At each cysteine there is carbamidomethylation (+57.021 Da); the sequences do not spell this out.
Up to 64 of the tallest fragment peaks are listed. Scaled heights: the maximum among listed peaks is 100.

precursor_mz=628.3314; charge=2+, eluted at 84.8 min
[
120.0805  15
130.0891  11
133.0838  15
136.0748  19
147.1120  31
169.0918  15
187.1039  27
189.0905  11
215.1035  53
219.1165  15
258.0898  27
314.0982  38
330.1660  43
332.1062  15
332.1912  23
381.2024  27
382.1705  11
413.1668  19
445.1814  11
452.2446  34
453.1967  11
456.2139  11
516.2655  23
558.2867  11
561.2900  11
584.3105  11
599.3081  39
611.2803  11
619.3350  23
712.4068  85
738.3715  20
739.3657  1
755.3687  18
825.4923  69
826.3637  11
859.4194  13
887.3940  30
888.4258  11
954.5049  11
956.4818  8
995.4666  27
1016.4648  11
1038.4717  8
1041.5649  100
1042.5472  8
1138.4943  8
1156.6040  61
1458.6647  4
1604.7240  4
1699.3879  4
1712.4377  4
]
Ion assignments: y1 +K = 147.11, y4 +AYA = 452.24, y5 +F = 599.31, y6 +I = 712.41, y7 +L = 825.49, y9 +SE = 1041.56, y10 +D = 1156.60, b2 +VD = 215.10, b4-18 = 413.17, precursor-18(2+) = 619.34, internal SEL = 330.17, immonium F = 120.08, immonium Y = 136.07
Potential peptides:
1) VDSELIFAYAK | 0.99
PTMs: none
Error: -1.1 ppm
Explained intensity: 52%
Backbone bonds with an ion: 7 of 10
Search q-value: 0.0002
Neutral mass: 1254.648 Da
Stretches of unproven order: S3-E4, A8-A10

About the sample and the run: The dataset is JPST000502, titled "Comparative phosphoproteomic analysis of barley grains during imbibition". Experimental condition: organism: Hordeum vulgare; strain: Golden Promise; material: embryo; extract: phosphopeptide enrichment (HAMMOC, titania). The sample was digested using trypsin. MS/MS acquired on TripleTOF 5600.